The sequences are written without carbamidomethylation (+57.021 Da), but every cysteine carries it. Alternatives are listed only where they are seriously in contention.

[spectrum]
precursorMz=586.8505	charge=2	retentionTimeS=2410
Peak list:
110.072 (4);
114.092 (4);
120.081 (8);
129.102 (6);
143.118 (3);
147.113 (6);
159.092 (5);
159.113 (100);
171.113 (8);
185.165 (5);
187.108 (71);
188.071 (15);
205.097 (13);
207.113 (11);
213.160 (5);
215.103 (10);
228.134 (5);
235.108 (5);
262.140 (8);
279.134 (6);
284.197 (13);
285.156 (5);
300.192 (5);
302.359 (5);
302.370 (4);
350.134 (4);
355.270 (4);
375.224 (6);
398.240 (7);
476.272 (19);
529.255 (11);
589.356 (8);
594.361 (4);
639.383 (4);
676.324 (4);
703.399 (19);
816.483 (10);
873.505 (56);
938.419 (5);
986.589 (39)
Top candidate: SVLGLNITLDK [0.99]
Elemental formula: C52H93N13O17
Monoisotopic mass: 1171.6812 Da
Precursor error: +4.4 ppm
Intensity explained: 76%
Bond coverage: 9 of 10
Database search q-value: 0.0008
Observed mass: 1171.686 Da
Residues the ladder does not order: S1-V2
Peaks accounted for: 159.113 is a(2), 187.108 is b(2), 873.505 is y(8), 986.589 is y(9), 703.399 is y(6), 476.272 is y(4), 284.197 is LGL internal, 816.483 is y(7), 262.140 is y(2), 171.113 is LG internal, 589.356 is y(5), 398.240 is LGLN internal, 375.224 is y(3), 129.102 is y(1)-H2O, 147.113 is y(1), 228.134 is LN internal, 285.156 is GLN internal, 300.192 is b(3), 185.165 is VL-CO internal, 213.160 is VL internal, 143.118 is LG-CO internal

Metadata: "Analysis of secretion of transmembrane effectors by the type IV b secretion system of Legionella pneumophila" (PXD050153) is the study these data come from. The sample under study is from Legionella pneumophila. Peptides were generated by digestion with trypsin. How were the spectra acquired? On Q Exactive, using HCD.